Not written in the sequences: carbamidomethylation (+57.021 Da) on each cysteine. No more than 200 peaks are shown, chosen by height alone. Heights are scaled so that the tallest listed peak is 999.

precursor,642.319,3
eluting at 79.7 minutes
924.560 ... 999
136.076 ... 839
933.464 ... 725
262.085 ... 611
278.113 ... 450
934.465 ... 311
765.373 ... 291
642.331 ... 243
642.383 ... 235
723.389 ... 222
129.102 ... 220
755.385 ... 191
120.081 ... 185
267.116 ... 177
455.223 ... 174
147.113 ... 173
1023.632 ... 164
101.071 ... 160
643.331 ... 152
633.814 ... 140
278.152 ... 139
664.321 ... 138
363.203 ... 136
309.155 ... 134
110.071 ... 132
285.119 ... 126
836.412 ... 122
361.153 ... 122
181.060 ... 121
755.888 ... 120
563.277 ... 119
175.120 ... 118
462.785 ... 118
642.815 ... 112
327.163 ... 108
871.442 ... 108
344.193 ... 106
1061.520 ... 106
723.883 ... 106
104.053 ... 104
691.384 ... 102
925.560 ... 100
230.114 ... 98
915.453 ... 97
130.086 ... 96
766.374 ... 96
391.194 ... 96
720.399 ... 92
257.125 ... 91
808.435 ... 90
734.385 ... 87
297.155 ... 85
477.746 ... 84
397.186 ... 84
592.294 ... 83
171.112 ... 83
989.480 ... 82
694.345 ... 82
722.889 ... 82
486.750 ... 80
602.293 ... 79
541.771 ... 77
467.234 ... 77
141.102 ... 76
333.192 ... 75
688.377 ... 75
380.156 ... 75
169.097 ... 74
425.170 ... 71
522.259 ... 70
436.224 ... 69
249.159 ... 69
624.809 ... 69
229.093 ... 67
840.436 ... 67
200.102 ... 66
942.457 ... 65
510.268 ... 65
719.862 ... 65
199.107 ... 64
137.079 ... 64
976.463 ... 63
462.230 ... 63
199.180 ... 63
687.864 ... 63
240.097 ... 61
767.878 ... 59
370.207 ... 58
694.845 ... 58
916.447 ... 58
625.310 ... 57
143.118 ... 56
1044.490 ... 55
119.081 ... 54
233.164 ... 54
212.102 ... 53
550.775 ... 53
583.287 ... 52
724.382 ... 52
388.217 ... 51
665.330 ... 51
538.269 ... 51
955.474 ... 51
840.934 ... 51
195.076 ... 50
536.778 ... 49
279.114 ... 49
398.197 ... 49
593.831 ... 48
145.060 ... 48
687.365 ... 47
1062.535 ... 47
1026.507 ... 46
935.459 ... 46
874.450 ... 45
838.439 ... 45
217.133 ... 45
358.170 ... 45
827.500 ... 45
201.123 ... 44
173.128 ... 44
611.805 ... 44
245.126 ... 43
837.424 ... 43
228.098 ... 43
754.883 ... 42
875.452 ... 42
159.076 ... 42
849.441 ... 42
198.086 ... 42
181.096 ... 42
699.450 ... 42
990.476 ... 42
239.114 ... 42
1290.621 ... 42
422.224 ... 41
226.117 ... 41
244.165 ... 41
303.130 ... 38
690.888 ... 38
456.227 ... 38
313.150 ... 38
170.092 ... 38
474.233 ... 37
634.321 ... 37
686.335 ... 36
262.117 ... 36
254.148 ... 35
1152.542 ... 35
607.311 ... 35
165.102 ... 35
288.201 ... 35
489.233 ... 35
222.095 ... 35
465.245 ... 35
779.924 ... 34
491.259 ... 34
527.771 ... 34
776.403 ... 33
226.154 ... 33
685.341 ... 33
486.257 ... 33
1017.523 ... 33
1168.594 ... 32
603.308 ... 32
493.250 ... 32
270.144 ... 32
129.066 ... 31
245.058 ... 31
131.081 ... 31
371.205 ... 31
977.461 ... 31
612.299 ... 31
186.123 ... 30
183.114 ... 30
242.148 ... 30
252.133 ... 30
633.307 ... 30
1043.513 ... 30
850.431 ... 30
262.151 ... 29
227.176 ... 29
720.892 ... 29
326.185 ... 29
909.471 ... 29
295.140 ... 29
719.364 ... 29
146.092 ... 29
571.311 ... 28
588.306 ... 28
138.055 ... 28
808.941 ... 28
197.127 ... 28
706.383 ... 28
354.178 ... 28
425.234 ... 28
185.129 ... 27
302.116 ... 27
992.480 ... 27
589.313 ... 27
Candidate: GGYIFPTQQPATTTEASR
Assignment confidence: 99%
Not ruled out: none in contention
Chemical formula: C84H129N23O29 | Monoisotopic mass: 1923.9327 Da | Share of listed intensity explained: 33% | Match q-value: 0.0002 | From protein: Sucrase-isomaltase, intestinal (Mgam, A0A571BF69) | Protein positions: 791-808 | Organism: Mus musculus | Neutral mass: 1923.935 Da | Order not shown by the fragments: G1-Y3, T7-Q8
Fragment matches: immonium Q = 101.07, immonium F = 120.08, immonium Y = 136.08, immonium Y iso1 = 137.08, y1 = 175.12, y2-17 = 245.13, int PAT-18 = 252.13, y2 = 262.15, int PAT = 270.14, b3 = 278.11, b3 iso1 = 279.11, int QPA = 297.16, int PTQ-18 = 309.16, int PTQ = 327.16, y3 = 333.19, int QQP = 354.18, int TQQ = 358.17, a4 = 363.20, b4 = 391.19, int PTQQ = 455.22, int PTQQ iso1 = 456.23, y4 = 462.23, y9^2+ = 467.23, int FPTQ = 474.23, a5 = 510.27, y10-18^2+ = 522.26, b5 = 538.27, y5 = 563.28, y6 = 664.32, y6 iso1 = 665.33, y13-18^2+ = 685.34, y13^2+ = 694.35, y13^2+ iso1 = 694.85, y7 = 765.37, y7 iso1 = 766.37, y14^2+ = 767.88, y8 = 836.41, y9-18 = 915.45, y9 = 933.46, y9 iso1 = 934.47, b9 = 992.48, y10-18 = 1043.51, y10-17 = 1044.49, y10 = 1061.52, y12 = 1290.62
Probable second peptide in the scan: NM[Oxidation]VPQQALVIR [z=2] - b2 = 262.09, y2 = 288.20, b3 = 361.15, y6 = 699.45, y8 = 924.56, y9 = 1023.63

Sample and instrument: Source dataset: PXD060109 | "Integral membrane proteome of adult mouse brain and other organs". The biological source of the sample is Mus musculus. Recorded for this sample: genotype: wild type; material: kidney; extract: integral membrane fraction (carbonate-extracted); time: adult. The protease used was trypsin.